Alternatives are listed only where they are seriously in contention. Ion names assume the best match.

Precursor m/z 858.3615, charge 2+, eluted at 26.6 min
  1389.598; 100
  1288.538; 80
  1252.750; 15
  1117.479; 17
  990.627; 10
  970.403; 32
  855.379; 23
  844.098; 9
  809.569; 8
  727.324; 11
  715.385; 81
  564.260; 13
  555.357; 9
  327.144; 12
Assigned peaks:
* 564.260 = y4
* 727.324 = y5
* 855.379 = y6
* 970.403 = y7
* 1117.479 = y8
* 1288.538 = y10
* 1389.598 = y11
Likeliest peptide: YYTGNFDQYC(+57.02)QTR
Estimated confidence: 99%
PTMs: carbamidomethylation on C10 | Elemental formula: C75H102N20O25S | Calculated monoisotopic mass: 1714.7046 Da | Mass error: +2.3 ppm | Explained intensity: 66% | Bonds covered: 7 of 12 | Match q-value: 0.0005 | Protein: ABC transporter F family member 1 (ABCF1, Q9FJH6) | Species: Arabidopsis thaliana | Observed mass: 1714.708 Da | Residues the ladder does not order: G4-N5, C10-R13

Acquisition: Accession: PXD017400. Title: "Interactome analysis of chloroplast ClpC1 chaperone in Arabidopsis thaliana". Origin (species): Arabidopsis thaliana. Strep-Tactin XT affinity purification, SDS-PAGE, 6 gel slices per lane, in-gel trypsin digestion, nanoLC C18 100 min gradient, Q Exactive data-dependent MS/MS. Recorded for this sample: material: rosette leaf, StrepTactin affinity eluate. Proteins were proteolysed with trypsin. Instrument = Q Exactive.